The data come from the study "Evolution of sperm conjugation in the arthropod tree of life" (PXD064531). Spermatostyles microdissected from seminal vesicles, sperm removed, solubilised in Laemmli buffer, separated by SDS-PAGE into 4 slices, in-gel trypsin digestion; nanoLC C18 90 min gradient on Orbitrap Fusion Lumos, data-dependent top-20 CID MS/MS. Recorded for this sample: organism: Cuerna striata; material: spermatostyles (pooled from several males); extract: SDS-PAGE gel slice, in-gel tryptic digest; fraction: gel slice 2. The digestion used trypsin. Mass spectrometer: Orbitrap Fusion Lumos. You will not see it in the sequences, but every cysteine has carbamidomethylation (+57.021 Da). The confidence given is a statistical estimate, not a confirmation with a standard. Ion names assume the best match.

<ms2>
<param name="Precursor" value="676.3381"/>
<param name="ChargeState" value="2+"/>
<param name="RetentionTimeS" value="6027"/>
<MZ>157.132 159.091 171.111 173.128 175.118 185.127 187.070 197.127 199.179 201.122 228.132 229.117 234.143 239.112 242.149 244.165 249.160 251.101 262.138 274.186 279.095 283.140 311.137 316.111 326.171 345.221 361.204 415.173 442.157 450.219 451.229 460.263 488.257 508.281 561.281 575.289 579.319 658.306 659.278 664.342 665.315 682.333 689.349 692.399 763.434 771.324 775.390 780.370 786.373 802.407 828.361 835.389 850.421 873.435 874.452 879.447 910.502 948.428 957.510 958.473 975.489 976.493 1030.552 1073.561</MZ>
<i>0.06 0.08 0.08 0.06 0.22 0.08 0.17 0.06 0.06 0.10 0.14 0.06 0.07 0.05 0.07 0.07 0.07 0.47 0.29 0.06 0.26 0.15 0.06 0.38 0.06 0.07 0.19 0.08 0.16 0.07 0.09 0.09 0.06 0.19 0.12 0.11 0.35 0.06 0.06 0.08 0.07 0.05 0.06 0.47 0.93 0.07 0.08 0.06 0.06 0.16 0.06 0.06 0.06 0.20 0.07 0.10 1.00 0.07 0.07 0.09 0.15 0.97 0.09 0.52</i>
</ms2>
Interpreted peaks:
175.118 → y1 +R
274.186 → y2 +V
345.221 → y3 +A
508.281 → y4 +Y
579.319 → y5 +A
692.399 → y6 +L
763.434 → y7 +A
910.502 → y8 +F
1073.561 → y9 +Y
279.095 → b2 +DY
442.157 → b3 +Y
251.101 → a2
157.132 → int(AL-CO)
171.111 → int(AV)
185.127 → int(AL)
283.140 → int(YF-CO)
311.137 → int(YF)
ID: DYYFALAYAVR, 99%
Molecular formula: C66H90N14O17; Monoisotopic mass: 1350.6608 Da; Precursor mass error: +0.6 ppm; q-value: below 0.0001; Observed mass: 1350.662 Da; Residues whose order the peaks leave open: D1-Y2